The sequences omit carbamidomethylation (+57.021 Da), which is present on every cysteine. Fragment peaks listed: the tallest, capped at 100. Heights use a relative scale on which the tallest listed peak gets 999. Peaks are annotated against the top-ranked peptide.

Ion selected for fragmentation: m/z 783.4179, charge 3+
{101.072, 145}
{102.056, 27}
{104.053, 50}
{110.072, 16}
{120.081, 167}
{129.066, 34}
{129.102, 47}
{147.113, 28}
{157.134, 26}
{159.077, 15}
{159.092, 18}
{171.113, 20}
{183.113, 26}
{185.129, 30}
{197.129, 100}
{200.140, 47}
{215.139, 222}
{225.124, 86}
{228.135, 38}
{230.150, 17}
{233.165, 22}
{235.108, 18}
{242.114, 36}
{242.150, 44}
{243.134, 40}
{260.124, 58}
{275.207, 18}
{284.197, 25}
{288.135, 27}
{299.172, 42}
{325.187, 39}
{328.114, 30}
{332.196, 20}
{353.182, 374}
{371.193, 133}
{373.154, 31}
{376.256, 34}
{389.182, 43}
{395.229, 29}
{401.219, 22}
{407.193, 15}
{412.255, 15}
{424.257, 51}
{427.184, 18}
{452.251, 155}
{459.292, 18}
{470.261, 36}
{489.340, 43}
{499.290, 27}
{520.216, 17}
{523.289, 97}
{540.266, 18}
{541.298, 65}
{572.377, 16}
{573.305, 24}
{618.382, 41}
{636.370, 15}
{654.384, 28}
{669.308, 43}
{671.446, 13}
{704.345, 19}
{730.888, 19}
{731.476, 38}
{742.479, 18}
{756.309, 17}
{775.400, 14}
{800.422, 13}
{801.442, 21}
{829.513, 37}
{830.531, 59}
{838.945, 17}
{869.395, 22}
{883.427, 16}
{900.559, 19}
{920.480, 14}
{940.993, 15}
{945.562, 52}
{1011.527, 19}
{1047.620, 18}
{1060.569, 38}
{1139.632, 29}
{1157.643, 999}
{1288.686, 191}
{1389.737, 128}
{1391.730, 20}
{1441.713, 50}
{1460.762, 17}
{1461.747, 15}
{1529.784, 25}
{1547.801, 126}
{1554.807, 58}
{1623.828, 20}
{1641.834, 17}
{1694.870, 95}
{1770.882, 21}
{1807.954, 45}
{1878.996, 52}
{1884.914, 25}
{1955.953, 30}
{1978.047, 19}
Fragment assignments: y1 at 147.11 | y2 at 275.21 | y3 at 376.26 | y4 at 489.34 | y5 at 618.38 | y7 at 830.53 | y8 at 945.56 | y10 at 1157.64 | y12 at 1389.74 | y13 at 1460.76 | y13++ at 730.89 | y14 at 1547.80 | y15 at 1694.87 | y16 at 1807.95 | y17 at 1879.00 | y18 at 1978.05 | b2 at 243.13 | b3 at 371.19 | b4 at 470.26 | b5 at 541.30 | b6 at 654.38 | b10 at 1060.57 | y1-H2O at 129.10 | y10-H2O at 1139.63 | y14-H2O at 1529.78 | b2-H2O at 225.12 | b3-H2O at 353.18 | b4-H2O at 452.25 | b5-H2O at 523.29 | b6-H2O at 636.37 | b18-NH3 at 1955.95 | a1 at 102.06 | a2 at 215.14 | int. AL-CO at 157.13 | int. SA at 159.08 | int. VA at 171.11 | int. AL at 185.13 | int. QV-CO at 200.14 | int. QV at 228.14 | int. TK at 230.15 | int. FS at 235.11 | int. SAT-H2O at 242.11 | int. IQ at 242.15 | int. SAT at 260.12 | int. VAL at 284.20 | int. QVA at 299.17 | int. PDD at 328.11 | int. ALF at 332.20 | int. FSAT at 407.19 | int. IQVA at 412.26 | int. PDDV at 427.18 | int. PDDVL at 540.27 | int. PDDVLE at 669.31 | immonium Q at 101.07 | immonium M at 104.05 | immonium F at 120.08
Top candidate: EIQVALFSATMPDDVLELTKK
Confidence in the match: firm
PTMs: none | Formula: C105H174N24O34S | Explained intensity: 76% | Cleavages seen: 17 of 20 | Source protein: Probable eukaryotic initiation factor 4A (Tb09.160.3270, Q38F76) | Protein positions: 203-223 | Taxon: Trypanosoma brucei | Observed mass: 2347.232 Da | Stretches of unproven order: E1-I2, P12-D13, V15-L16

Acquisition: Sample species: Trypanosoma brucei. Conditions of this sample: material: cells; time: bloodstream form. The digestion used trypsin. Instrument for these spectra: Q Exactive. The software merged each recognised isotope cluster into one peak at charge 1.